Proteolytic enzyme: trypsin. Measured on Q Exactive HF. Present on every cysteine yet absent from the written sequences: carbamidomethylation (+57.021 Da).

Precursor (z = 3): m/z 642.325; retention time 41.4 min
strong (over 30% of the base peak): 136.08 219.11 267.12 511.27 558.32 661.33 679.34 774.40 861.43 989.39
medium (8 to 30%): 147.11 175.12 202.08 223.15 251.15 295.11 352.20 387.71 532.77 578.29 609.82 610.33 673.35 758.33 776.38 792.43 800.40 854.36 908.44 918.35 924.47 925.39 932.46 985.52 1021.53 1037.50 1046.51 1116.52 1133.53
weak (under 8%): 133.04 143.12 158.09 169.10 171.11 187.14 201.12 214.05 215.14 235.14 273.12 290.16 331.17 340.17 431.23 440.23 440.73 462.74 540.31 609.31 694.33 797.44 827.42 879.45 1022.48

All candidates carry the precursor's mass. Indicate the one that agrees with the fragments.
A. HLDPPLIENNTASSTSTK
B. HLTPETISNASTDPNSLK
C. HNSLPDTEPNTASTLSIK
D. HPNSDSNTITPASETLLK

Selected: B, HLTPETISNASTDPNSLK.

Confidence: confident
Peaks accounted for: y1 +K at 147.11, y5 at 558.32, y6 +D at 673.35, y7 +T at 774.40, y7(2+) at 387.71, y8 +S at 861.43, y8(2+) at 431.23, y9 +A at 932.46, y10 +N at 1046.51, y11 +S at 1133.53, b2 +HL at 251.15, b3 +T at 352.20, b5 +PE at 578.29, b6 +T at 679.34, b6(2+) at 340.17, b7 +I at 792.43, b8 +S at 879.45, b8(2+) at 440.23, b10(2+) +NA at 532.77, y5-H2O at 540.31, y11-NH3 at 1116.52, b6-H2O at 661.33, b6-H2O(2+) at 331.17, a2 at 223.15, internal LT-CO at 187.14, internal IS at 201.12, internal SN at 202.08, internal LT at 215.14, internal SNA at 273.12, b8(2+) isotope at 440.73